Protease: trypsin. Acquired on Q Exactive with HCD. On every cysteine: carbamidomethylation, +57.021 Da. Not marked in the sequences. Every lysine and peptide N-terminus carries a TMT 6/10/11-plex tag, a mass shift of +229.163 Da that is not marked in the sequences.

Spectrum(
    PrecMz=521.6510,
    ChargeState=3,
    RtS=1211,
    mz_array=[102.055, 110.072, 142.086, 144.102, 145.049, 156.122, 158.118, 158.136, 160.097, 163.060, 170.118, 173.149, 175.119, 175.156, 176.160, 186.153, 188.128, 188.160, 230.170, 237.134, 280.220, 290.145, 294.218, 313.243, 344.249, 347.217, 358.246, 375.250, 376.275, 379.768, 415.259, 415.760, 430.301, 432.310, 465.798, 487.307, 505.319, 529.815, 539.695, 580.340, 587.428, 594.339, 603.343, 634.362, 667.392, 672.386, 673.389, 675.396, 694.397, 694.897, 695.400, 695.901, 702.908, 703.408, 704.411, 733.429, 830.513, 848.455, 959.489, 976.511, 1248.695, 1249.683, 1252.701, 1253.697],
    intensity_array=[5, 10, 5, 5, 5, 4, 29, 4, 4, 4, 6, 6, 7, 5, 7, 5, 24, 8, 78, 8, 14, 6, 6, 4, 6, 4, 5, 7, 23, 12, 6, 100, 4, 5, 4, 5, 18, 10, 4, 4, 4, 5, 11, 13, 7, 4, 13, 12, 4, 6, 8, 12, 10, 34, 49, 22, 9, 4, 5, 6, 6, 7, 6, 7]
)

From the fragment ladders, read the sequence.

Precursor m/z 521.6510 at 3+ works out to 1561.931 Da neutral mass.

y series, C-terminal end first, starting from the mass of water plus a proton (19.018):
y1 376.275: +357.257 = K(+229.16)
y2 505.319: +129.044 = E
y3 634.362: +129.043 = E
y4 733.429: +99.067 = V
y5 848.455: +115.026 = D
y6 976.511: +128.056 = Q
Intact peptide (MH+) less the final y ion: 586.43 = K(+229.16) with the terminal +229.16

b series read N-terminus first; origin at a proton (1.007):
b1 587.428: +586.421 = K(+229.16) with the terminal +229.16
b3 830.513: +243.085 = a gap that could be D + Q, or E + N, or G + W

Matched peptide: KQDVEEK. Calculated mass: 1561.928 Da.

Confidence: 99%
Ions assigned:
102.06	Imm-E
230.17	whole tag
294.22	b1++
358.25	b2++
376.28	y1
415.76	b3++
487.31	y2-H2O
505.32	y2
529.82	b5++
587.43	b1
594.34	b6++
634.36	y3
733.43	y4
830.51	b3
848.46	y5
959.49	y6-NH3
976.51	y6